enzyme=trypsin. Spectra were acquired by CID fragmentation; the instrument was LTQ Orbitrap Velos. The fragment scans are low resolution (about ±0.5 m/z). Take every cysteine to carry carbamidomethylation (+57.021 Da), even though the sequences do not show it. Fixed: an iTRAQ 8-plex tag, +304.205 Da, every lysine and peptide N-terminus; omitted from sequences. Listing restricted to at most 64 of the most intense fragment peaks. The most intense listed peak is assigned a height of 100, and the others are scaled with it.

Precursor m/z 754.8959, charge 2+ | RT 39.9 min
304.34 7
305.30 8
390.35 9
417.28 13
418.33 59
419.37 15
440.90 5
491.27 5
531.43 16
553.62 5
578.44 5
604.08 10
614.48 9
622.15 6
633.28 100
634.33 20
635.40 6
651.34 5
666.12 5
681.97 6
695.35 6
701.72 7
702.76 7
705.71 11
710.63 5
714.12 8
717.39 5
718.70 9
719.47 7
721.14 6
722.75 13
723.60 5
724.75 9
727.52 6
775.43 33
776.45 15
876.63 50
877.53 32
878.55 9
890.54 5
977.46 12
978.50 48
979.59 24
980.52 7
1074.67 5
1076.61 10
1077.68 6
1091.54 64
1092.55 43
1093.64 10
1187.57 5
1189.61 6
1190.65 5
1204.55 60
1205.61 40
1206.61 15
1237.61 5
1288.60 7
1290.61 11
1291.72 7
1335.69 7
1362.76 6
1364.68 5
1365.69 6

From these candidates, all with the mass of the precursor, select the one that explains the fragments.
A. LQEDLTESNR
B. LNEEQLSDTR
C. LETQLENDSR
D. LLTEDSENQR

D

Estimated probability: 0.99
Marked peaks: 417.28 (y3); 633.28 (y5); 978.50 (y8); 1091.54 (y9); 418.33 (b1); 531.43 (b2); 876.63 (b5); 614.48 (b3-H2O); 1074.67 (b7-H2O); 1189.61 (b8-NH3); 390.35 (a1); 419.37 (b1 M+1); 634.33 (y5 M+1); 979.59 (y8 M+1)